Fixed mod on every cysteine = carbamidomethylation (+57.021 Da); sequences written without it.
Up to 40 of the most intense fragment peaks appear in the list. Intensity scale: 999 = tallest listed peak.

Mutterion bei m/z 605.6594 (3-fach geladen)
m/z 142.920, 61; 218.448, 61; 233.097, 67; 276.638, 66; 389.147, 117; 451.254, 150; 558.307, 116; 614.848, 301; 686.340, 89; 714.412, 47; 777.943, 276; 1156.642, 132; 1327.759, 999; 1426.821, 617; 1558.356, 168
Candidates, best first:
  MEQVVIVDAIRTPMGR (probable, 90%)
Modified residues: none
Calculated monoisotopic mass: 1813.9543 Da
Intensity explained: 81%
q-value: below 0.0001
Neutral mass: 1813.956 Da
Order not shown by the fragments: M1-E2, V7-D8, A9-R16
Interpreted peaks:
m/z 142.920, 61 <?>; 218.448, 61 <?>; 233.097, 67 <a2+>; 276.638, 66 <?>; 389.147, 117 <b3+>; 451.254, 150 <y8++>; 558.307, 116 <y10++>; 614.848, 301 <y11++>; 686.340, 89 <?>; 714.412, 47 <?>; 777.943, 276 <y14++>; 1156.642, 132 <?>; 1327.759, 999 <y12+>; 1426.821, 617 <y13+>; 1558.356, 168 <?>

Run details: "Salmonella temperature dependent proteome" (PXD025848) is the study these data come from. Species sampled: Salmonella enterica subsp. enterica serovar Typhimurium str. 14028S. Sample conditions: strain: 14028s (NCTC 12023); genotype: wild type; material: whole cell lysate; treatment: growth temperature 20 °C; medium: LB medium. Protease used: trypsin. Spectra from Q Exactive.